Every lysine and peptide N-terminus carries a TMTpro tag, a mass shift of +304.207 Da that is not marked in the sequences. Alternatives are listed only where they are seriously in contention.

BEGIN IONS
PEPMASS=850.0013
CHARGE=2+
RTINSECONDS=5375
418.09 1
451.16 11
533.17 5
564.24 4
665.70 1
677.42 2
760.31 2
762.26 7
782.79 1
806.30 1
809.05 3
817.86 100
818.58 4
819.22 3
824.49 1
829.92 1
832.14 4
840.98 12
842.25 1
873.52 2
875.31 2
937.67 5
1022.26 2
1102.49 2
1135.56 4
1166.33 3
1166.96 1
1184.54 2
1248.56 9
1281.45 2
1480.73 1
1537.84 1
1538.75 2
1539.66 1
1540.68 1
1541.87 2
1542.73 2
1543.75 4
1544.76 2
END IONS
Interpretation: LDNDIM(ox)LIK (very high, 99%)
Mods: oxidation on M6 | Chemical formula: C63[13C]14H133N13[15N]4O22S | Calculated mass: 1697.9883 Da | Precursor error: -0.1 ppm | Explained intensity: 29% | Bonds covered: 6 of 8 | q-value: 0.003 | Observed mass: 1697.988 Da | Order not fixed by the main ion series: L1-D2, N3-D4
Assigned peaks:
451.16	y1
533.17	b2
564.24	y2
677.42	y3
762.26	b4
840.98	precursor-H2O²⁺
875.31	b5
937.67	y5
1022.26	b6
1135.56	b7
1248.56	b8

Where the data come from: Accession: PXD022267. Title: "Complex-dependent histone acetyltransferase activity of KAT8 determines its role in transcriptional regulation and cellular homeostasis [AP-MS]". The sample was obtained from Homo sapiens. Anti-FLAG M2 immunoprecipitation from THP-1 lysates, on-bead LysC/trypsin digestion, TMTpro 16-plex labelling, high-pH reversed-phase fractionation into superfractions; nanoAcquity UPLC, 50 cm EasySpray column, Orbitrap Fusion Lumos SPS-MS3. Sample details: strain: THP-1; material: cells, anti-FLAG immunoprecipitate; treatment: anti-FLAG pull-down; mixed bait: parental, FLAG-KANSL2, FLAG-KANSL3, FLAG-KAT8. Digestion: trypsin. Mass spectrometer: Orbitrap Fusion Lumos. Fragmentation method: CID. Fragment tolerance: 0.5 m/z.